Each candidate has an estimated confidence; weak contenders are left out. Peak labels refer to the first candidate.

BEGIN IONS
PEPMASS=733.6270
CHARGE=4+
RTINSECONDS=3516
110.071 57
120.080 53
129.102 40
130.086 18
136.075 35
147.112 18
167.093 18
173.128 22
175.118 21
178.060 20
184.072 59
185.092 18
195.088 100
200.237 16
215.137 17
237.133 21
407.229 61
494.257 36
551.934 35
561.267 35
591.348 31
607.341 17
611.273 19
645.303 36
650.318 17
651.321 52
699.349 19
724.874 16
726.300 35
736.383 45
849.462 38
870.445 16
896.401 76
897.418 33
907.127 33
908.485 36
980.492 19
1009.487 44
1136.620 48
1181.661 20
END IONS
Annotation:
| m/z | ion |
|---|---|
| 110.071 | imm(H) |
| 129.102 | y1-H2O |
| 130.086 | y1-NH3 |
| 136.075 | imm(Y) |
| 147.112 | y1 |
| 167.093 | a2 |
| 185.092 | internal SP |
| 195.088 | b2 |
| 215.137 | internal IT |
| 407.229 | y3 |
| 494.257 | y4 |
| 561.267 | b15³⁺ |
| 607.341 | y5 |
| 650.318 | b6 |
| 651.321 | b6 isotope |
| 736.383 | y6 |
| 849.462 | y7 |
| 1136.620 | y10 |
Sequence: GHQDVITLDHAYHGHLSSLIEISPYK at M+1
Estimated confidence: very likely, 90%
Mods: none
Monoisotopic mass: 2929.4723 Da
Intensity explained: 50%
Neutral mass: 2930.479 Da (M+1 peak)
Stretches of unproven order: G1-H2, Q3-I6, T7-H15, S17-L19, P24-Y25

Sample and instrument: Sample origin: Homo sapiens. The protease here was trypsin. The method of fragmentation was HCD.